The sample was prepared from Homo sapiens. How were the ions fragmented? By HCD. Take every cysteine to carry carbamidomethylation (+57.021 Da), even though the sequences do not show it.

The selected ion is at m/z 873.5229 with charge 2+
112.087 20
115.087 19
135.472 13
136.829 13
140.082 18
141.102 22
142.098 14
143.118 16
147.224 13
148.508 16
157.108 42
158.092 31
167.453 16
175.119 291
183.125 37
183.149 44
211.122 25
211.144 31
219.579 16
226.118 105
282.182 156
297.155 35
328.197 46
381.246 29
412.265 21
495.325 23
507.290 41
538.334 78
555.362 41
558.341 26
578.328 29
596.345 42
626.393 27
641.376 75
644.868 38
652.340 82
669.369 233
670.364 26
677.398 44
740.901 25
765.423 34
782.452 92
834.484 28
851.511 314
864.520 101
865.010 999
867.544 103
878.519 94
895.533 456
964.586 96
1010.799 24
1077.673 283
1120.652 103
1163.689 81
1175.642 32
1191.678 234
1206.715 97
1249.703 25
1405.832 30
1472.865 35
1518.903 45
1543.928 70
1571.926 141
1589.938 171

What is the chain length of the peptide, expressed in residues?
It has 16 residues.

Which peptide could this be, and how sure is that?
RALAQEILPQAPIAVR (0.99)

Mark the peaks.
- imm(R-NH3), 112.087
- y1-H2O+, 157.108
- y1-NH3+, 158.092
- y1+, 175.119
- int LP-CO, 183.149
- b2-NH3+, 211.122
- int LP, 211.144
- int PQ, 226.118
- int API, 282.182
- int PQA, 297.155
- y3-NH3+, 328.197
- int PIAV, 381.246
- b4+, 412.265
- int PQAPI, 507.290
- y5-NH3+, 538.334
- y5+, 555.362
- int PQAPIA, 578.328
- b11++, 596.345
- y6+, 626.393
- a6+, 641.376
- b12++, 644.868
- b6-NH3+, 652.340
- b6+, 669.369
- b7-NH3+, 765.423
- b7+, 782.452
- y8-NH3+, 834.484
- y8+, 851.511
- precursor-H2O++, 864.520
- precursor-NH3++, 865.010
- a8+, 867.544
- b8-NH3+, 878.519
- b8+, 895.533
- y9+, 964.586
- y10+, 1077.673
- b10+, 1120.652
- a11+, 1163.689
- b11+, 1191.678
- y11+, 1206.715
- y13+, 1405.832
- b14+, 1472.865
- y14+, 1518.903
- a15+, 1543.928
- b15+, 1571.926
- y15+, 1589.938

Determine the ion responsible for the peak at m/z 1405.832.
m/z 1405.832 is due to y13+, that is, the last 13 residues (AQEILPQAPIAVR), charge 1+.

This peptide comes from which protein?
Enoyl-CoA hydratase domain-containing protein 2, mitochondrial (ECHDC2, Q86YB7), residues 225 to 240.

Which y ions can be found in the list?
y1, y5, y6, y8, y9, y10, y11, y13, y14 and y15.

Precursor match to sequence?
We calculate m/z 873.5229, so the error is 0.0 ppm.